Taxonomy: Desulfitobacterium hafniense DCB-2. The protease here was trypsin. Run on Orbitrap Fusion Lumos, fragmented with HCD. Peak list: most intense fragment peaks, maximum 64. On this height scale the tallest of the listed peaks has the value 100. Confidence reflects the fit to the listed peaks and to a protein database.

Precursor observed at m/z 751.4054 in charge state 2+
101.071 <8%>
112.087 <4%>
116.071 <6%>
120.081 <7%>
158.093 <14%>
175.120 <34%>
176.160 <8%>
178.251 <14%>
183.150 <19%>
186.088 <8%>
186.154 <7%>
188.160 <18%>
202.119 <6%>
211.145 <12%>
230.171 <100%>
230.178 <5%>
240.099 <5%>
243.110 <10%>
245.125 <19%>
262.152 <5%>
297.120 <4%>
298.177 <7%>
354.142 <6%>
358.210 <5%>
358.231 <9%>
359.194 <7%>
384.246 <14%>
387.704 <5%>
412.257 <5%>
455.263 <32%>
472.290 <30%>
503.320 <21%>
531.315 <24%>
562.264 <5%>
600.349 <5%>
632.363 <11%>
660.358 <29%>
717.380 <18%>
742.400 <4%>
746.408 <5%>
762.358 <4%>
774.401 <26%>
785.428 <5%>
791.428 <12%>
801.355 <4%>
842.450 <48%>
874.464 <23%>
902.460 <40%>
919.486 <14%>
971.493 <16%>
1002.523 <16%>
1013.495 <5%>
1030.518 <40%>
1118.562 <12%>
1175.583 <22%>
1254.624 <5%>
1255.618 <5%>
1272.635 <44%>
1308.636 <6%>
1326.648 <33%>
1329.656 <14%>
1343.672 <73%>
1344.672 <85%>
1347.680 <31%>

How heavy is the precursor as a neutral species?
Taking the proton mass 1.00728 off the m/z and then multiplying by 2 gives 1500.796 Da.

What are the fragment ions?
175.120: y1 +R
262.152: y2 +S
472.290: y4 +PL
600.349: y5 +Q
785.428: y7 +GQ
842.450: y8 +G
971.493: y9 +E
1118.562: y10 +F
1175.583: y11 +G
384.246: b2 +[TMT6plex]-PG
531.315: b3 +F
660.358: b4 +E
717.380: b5 +G
774.401: b6 +G
902.460: b7 +Q
1030.518: b8 +Q
158.093: y1-17
245.125: y2-17
358.210: y3-17
455.263: y4-17
1013.495: b8-17
503.320: a3
632.363: a4
746.408: a6
874.464: a7
1002.523: a8
742.400: prec-18(2+)
183.150: int(PL-28)
186.088: int(GQ)
211.145: int(PL)
243.110: int(GGQ)
298.177: int(PLS)
101.071: imm. Q
112.087: imm. R-17
120.081: imm. F
230.171: whole tag

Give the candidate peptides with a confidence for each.
[TMT6plex]-PGFEGGQQPLSR
Posterior probability: 99%